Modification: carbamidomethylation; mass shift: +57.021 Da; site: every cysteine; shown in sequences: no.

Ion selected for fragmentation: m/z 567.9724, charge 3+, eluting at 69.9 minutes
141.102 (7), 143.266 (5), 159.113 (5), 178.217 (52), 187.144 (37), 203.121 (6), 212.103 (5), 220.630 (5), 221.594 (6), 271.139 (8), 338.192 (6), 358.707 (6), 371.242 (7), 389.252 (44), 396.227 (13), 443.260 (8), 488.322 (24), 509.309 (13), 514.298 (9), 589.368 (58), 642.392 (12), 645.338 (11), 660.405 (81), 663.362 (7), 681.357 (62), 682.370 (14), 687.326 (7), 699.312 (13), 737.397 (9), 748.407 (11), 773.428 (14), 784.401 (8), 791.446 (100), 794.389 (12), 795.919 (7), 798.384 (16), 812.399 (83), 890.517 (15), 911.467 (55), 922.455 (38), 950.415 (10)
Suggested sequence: LPAAGVGDMVMATVK[GG]K
Confidence: strong
Alternative assignments: LPAAGVGDMVMATVKK[GG] - very weak
Positional isomers that this scan does not fully resolve.
Modifications: a diglycine remnant of ubiquitin on K15
Chemical formula: C73H128N20O22S2
Calculated monoisotopic mass: 1700.8953 Da
Matched intensity: 68%
Bond coverage: 8 of 15
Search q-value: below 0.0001
From protein: Large ribosomal subunit protein uL14 (RPL23, P62829)
Residues: 52-67
Organism: Homo sapiens
Neutral mass: 1700.895 Da
Order not fixed by the main ion series: L1-V6, G7-D8, K15-K16
Fragment annotation for the first candidate: y2-H2O (371.242), y2 (389.252), y6²⁺ (396.227), int TVK[GG] (443.260), y3 (488.322), b6 (509.309), int ATVK[GG] (514.298), y4 (589.368), y5-H2O (642.392), y5 (660.405), b8 (681.357), y6-H2O (773.428), a9 (784.401), y6 (791.446), b9-H2O (794.389), b9 (812.399), y7 (890.517), b10 (911.467)

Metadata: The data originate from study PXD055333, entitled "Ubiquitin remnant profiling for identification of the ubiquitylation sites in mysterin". The analysed material came from Homo sapiens. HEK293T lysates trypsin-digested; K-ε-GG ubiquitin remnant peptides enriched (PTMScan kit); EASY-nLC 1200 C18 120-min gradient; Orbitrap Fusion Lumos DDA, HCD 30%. Experimental condition: strain: HEK293T; material: cells; genotype: mysterin RING finger and RZ finger mutant (H4014N/H4509A) overexpression; extract: K-ε-GG ubiquitin remnant peptide enrichment. Digestion protease: trypsin. Mass spectrometer: Orbitrap Fusion Lumos. Fragmentation method: HCD.